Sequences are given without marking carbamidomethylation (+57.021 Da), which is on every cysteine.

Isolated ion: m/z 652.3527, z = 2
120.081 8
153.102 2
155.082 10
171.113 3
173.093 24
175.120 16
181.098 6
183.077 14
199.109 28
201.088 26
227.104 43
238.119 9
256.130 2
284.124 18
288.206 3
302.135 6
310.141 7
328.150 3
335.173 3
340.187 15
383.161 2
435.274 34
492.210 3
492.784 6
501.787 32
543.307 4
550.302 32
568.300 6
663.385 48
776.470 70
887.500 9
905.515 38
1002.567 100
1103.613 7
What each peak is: y1 = 175.120, y2 = 288.206, y3 = 435.274, y4 = 550.302, y5 = 663.385, y6 = 776.470, y7 = 905.515, y8 = 1002.567, y8(2+) = 501.787, y9 = 1103.613, b2 = 201.088, b3 = 302.135, y7-H2O = 887.500, y8-H2O(2+) = 492.784, y9-H2O(2+) = 543.307, b2-H2O = 183.077, b3-H2O = 284.124, a2 = 173.093, TP-CO internal = 171.113, TP-H2O internal = 181.098, TP internal = 199.109, PE internal = 227.104, TPE-H2O internal = 310.141, TPE internal = 328.150, PEL internal = 340.187, PELLD internal = 568.300, imm(F) = 120.081
Peptide call: EATPELLDFIR
Certainty: 99%
PTMs: none
Formula: C59H94N14O19
Theoretical neutral mass: 1302.6820 Da
Mass error: +6.8 ppm
Bonds covered: 9 of 10
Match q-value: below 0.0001
Measured neutral mass: 1302.691 Da
Order not fixed by the main ion series: E1-A2

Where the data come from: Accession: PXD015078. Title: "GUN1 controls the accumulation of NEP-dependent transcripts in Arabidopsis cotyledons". Organism: Arabidopsis thaliana. Conditions of this sample: strain: Col-0; genotype: wild type; material: seedlings (cotyledons); treatment: lincomycin; time: 6 days after sowing; extract: soluble protein fraction. The protease used was trypsin. Which instrument? Q Exactive.